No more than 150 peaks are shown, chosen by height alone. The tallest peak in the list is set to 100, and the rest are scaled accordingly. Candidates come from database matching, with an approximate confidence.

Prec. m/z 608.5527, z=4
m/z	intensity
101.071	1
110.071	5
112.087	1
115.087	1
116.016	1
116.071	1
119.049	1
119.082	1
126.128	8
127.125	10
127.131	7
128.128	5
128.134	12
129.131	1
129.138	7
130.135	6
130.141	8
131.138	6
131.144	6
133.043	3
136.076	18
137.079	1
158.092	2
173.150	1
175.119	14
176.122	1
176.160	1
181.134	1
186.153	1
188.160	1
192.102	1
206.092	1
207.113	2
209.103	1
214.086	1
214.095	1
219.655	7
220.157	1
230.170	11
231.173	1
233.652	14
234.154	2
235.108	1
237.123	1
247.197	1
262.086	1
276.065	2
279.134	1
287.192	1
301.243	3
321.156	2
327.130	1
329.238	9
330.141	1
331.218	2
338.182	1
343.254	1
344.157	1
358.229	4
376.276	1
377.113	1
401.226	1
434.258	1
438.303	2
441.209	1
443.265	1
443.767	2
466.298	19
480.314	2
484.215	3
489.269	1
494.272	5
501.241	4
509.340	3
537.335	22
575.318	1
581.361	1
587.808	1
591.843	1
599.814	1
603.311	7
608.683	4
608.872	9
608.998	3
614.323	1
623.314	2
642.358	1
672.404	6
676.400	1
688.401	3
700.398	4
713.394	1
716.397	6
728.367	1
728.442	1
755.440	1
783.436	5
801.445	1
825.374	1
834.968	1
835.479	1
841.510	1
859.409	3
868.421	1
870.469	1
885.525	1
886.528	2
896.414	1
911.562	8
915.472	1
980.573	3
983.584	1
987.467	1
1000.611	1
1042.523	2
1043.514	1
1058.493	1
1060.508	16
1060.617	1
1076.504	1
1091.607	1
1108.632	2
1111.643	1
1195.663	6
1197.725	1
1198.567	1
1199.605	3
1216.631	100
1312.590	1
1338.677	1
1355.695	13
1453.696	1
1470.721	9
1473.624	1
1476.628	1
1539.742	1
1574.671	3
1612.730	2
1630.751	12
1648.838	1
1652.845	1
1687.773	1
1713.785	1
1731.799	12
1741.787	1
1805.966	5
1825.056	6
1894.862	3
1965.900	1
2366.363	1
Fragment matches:
175.119 y1+
338.182 y2+
494.272 y4+
623.314 y5+
980.573 y6+
1108.632 y7+
1195.663 y8+
1355.695 y9+
1470.721 y10+
1630.751 y11+
1731.799 y12+
1894.862 y13+
1965.900 y14+
329.238 b1+
466.298 b2+
233.652 b2++
537.335 b3+
700.398 b4+
801.445 b5+
401.226 b5++
1076.504 b7+
158.092 y1-NH3+
321.156 y2-NH3+
1091.607 y7-NH3+
1338.677 y9-NH3+
1453.696 y10-NH3+
1612.730 y11-H2O+
1713.785 y12-H2O+
783.436 b5-H2O+
1058.493 b7-H2O+
301.243 a1+
438.303 a2+
509.340 a3+
672.404 a4+
207.113 internal AY-CO
209.103 internal HA
235.108 internal AY
262.086 internal TC(cam)
276.065 internal C(cam)D
377.113 internal TC(cam)D
101.071 Q immonium
110.071 H immonium
112.087 R-NH3 immonium
133.043 C(cam) immonium
136.076 Y immonium
230.170 whole tag
126.128 tag reporter
127.125 tag reporter
127.131 tag reporter
128.128 tag reporter
128.134 tag reporter
129.131 tag reporter
129.138 tag reporter
130.135 tag reporter
130.141 tag reporter
131.138 tag reporter
131.144 tag reporter
137.079 Y immonium isotope
176.122 y1+ isotope
231.173 whole tag isotope
234.154 b2++ isotope
Possible peptides:
1. (tmt)-VHAYTC(cam)DC(cam)SQK(tmt)EGVYR, 99%
Mods: a TMT 6/10/11-plex tag on the N-terminus, carbamidomethylation on C6, carbamidomethylation on C8 and a TMT 6/10/11-plex tag on K11; Molecular formula: C98[13C]8H165N27[15N]2O32S2; Monoisotopic mass: 2430.1826 Da; Share of listed intensity explained: 55%; Cleavages seen: 14 of 15; Protein match: Epidermal retinol dehydrogenase 2 (SDR16C5, Q8N3Y7); Protein positions: 92-107; Species: Homo sapiens; Order not fixed by the main ion series: G13-V14

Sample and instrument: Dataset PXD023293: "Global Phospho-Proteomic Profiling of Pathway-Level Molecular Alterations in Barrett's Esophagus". The sample comes from Homo sapiens. Conditions of this sample: material: esophageal biopsy; multiplexed: Barrett's esophagus, paired adjacent normal and non-Barrett's control biopsies. Proteolysis was carried out with trypsin. The spectra were recorded on Q Exactive HF-X. Fragments with a clear isotope pattern were recalculated as singly charged ions.